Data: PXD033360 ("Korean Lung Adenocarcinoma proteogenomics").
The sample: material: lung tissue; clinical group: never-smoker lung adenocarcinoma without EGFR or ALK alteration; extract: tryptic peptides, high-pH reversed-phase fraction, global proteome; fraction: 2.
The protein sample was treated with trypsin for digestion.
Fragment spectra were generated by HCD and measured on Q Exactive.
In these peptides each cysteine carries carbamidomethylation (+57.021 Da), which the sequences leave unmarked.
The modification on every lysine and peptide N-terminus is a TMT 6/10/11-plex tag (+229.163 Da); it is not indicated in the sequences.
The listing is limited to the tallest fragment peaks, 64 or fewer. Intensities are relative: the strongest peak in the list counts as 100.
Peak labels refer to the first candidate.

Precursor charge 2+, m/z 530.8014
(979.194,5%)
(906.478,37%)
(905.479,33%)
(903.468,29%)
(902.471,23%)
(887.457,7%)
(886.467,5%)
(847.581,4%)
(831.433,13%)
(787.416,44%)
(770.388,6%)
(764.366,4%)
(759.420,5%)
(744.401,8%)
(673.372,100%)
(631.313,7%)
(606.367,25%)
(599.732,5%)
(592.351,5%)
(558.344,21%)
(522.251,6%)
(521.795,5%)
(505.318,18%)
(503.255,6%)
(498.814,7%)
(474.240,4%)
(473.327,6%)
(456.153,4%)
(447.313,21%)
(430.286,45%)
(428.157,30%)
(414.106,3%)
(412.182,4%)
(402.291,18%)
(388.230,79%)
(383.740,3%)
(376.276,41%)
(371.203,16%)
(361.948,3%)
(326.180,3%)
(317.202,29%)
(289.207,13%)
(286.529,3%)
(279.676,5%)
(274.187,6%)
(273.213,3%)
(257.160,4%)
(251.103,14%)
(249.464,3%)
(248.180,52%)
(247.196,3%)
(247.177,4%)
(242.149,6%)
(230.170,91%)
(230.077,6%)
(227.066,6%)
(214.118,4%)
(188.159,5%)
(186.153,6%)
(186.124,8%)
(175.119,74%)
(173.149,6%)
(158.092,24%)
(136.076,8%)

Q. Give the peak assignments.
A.
673.372	b4
230.170	tag ion
388.230	y3
175.119	y1
430.286	b2
787.416	b5
317.202	b1
158.092	y1-NH3
558.344	b3
402.291	a2
371.203	y3-NH3
289.207	a1
744.401	y6
186.124	int NV-CO
631.313	y5
274.187	y2
230.077	int N[Deamidated]N
503.255	y4
242.149	int IQ
770.388	b5-NH3
759.420	a5
521.795	p-H2O^2
257.160	y2-NH3
214.118	int NV

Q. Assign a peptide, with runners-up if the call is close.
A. SIQN[Deamidated]NVR (0.99)

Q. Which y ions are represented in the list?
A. y1, y2, y3, y4, y5 and y6.